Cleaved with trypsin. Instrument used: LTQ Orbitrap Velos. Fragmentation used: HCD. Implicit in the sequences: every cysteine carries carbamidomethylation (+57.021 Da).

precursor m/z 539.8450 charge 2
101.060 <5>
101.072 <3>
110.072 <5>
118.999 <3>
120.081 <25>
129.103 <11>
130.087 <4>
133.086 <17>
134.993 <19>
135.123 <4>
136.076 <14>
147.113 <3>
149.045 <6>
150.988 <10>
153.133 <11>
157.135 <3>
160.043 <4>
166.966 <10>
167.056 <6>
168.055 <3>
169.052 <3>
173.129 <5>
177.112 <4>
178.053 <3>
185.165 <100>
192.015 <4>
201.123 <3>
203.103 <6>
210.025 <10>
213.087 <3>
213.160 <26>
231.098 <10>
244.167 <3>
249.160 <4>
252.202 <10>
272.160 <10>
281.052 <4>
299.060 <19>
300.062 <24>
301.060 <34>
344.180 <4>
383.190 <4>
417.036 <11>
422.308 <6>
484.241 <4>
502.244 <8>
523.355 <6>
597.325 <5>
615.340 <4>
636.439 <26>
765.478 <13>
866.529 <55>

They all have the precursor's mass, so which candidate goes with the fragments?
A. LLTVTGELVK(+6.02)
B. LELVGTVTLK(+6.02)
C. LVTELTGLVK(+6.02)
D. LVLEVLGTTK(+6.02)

The answer is C. b and y ions that find a matching peak: 2 for A, 1 for B, 8 for C and 3 for D.

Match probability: 0.99
Marked peaks:
mz,ion
135.123,y1-H2O+
153.133,y1+
173.129,internal-VT-CO
185.165,a2+
201.123,internal-VT
203.103,internal-TE-CO
213.087,internal-TE-H2O
213.160,b2+
231.098,internal-TE
252.202,y2+
272.160,internal-LTG
344.180,internal-TEL
422.308,y4+
523.355,y5+
636.439,y6+
765.478,y7+
866.529,y8+